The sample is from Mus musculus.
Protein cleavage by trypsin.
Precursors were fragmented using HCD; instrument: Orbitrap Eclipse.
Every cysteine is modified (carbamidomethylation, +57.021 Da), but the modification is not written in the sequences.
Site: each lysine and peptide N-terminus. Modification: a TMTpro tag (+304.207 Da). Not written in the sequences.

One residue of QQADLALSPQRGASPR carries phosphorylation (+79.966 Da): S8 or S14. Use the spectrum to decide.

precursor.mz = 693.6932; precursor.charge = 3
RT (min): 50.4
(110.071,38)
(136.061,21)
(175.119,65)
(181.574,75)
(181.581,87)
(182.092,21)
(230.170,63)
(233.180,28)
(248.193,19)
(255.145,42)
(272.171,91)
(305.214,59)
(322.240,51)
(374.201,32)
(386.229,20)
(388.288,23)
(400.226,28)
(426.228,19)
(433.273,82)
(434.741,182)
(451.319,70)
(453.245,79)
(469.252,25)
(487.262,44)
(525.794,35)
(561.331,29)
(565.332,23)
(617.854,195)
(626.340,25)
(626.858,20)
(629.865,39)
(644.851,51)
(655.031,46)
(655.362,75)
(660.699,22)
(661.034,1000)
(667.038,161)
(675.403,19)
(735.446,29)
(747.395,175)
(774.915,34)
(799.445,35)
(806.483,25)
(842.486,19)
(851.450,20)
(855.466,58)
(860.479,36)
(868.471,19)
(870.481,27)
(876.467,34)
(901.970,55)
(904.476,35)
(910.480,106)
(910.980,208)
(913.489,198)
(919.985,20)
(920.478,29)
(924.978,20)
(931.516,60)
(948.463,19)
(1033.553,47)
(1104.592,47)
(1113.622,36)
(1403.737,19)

The modification resides on S8; written in full, QQADLALS[+79.9663]PQRGASPR. The ions y8++ at 434.741, y5 at 487.262 and y8 at 868.471 fit S8 and not S14.

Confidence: near certain
Marked peaks: 175.119 y1, 272.171 y2, 487.262 y5, 868.471 y8, 434.741 y8++, 433.273 b1, 561.331 b2, 747.395 b4, 860.479 b5, 931.516 b6, 255.145 y2-NH3, 469.252 y5-H2O, 626.340 y6-NH3, 851.450 y8-NH3, 426.228 y8-NH3++, 525.794 y10-H3PO4++, 617.854 y12-H3PO4++, 774.915 y15-H3PO4++, 1113.622 b8-H3PO4, 855.466 b14-H3PO4++, 661.034 parent-H3PO4+++, 305.214 intact tag